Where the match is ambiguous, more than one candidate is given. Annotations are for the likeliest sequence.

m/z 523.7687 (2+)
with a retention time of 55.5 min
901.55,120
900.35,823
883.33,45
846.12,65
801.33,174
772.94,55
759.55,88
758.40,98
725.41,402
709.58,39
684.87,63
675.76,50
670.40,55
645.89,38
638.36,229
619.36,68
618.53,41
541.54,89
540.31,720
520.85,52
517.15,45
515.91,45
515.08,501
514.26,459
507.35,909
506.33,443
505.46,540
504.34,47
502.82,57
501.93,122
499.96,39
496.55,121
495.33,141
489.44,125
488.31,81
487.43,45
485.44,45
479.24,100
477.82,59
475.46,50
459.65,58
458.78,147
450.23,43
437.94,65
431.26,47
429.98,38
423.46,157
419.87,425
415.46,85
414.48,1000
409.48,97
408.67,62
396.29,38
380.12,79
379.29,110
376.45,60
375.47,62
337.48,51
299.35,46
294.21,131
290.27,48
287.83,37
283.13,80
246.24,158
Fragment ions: y2 (246.24), a3 (294.21), b4 (379.29), y3 (409.48), y7^2 (419.87), b5 (507.35), precursor-18^2 (515.08), y4 (540.31), b6 (638.36), y6 (725.41), b7 (801.33), b8 (900.35)
Match: [Gln->pyro-Glu]-QPLGQMYVK
Posterior probability: 0.95
Modifications: cyclisation to pyroglutamate on the N-terminus
Formula: C48H75N11O13S
Monoisotopic mass: 1045.5267 Da
Precursor error: -3.6 ppm
Matched intensity: 45%
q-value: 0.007
Protein: Isoleucine--tRNA ligase (ileS, A0A1M6B3W7)
Residues: 855-863
Protein's organism: Butyrivibrio fibrisolvens
Measured neutral mass: 1045.523 Da
Order not shown by the fragments: Q1-P2

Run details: The sample was digested using trypsin. Dissociation method: CID. MS2 resolution: low (0.5 m/z tolerance).